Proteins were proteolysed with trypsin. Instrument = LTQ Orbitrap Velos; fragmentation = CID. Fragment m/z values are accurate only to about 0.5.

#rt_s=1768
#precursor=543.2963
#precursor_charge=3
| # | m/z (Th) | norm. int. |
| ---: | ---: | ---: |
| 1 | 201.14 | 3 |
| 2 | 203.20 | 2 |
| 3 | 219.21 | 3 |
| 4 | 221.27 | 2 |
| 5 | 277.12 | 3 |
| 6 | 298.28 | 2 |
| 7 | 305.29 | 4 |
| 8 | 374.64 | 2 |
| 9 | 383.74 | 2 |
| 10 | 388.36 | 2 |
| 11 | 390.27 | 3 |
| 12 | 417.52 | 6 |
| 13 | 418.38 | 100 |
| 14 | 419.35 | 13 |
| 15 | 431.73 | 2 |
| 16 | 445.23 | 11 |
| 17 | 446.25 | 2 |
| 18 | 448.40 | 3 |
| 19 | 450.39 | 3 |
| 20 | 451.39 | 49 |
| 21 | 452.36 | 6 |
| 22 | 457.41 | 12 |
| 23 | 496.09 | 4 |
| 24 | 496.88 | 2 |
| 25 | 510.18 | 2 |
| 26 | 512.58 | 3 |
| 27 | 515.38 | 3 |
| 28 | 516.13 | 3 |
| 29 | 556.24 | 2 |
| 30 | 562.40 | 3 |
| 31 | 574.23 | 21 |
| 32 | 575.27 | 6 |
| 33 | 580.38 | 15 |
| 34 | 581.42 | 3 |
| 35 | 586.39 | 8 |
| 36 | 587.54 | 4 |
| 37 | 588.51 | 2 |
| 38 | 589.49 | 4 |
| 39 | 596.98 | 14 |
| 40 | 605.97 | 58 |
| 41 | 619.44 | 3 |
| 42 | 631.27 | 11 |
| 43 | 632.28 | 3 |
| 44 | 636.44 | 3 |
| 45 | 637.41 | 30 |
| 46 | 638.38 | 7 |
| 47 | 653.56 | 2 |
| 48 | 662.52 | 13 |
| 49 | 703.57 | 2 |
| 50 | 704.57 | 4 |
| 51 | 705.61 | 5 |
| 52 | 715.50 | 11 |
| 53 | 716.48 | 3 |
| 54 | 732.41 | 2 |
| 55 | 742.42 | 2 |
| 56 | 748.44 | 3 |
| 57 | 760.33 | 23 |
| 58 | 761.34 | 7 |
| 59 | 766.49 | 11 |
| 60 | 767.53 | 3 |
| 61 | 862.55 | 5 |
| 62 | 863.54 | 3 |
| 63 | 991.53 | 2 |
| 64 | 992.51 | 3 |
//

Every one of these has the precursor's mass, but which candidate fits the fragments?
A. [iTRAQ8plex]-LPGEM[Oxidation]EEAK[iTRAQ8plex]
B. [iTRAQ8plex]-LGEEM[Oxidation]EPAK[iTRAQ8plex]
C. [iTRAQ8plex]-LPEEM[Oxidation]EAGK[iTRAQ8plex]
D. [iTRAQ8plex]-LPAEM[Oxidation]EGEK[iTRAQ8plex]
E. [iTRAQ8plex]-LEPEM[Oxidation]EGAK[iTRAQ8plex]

D

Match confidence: secure
Matched peaks:
a1	390.27
b1	418.38
b1 isotope	419.35
y1	451.39
y1 isotope	452.36
y5++	457.41
b2	515.38
y2-H2O	562.40
y2	580.38
y2 isotope	581.42
b3	586.39
b3 isotope	587.54
b8++	589.49
y8-H2O++	596.98
y8++	605.97
y3-H2O	619.44
y3	637.41
y3 isotope	638.38
b4	715.50
b4 isotope	716.48
y4-H2O	748.44
y4	766.49
y4 isotope	767.53
b5	862.55
b5 isotope	863.54
b6	991.53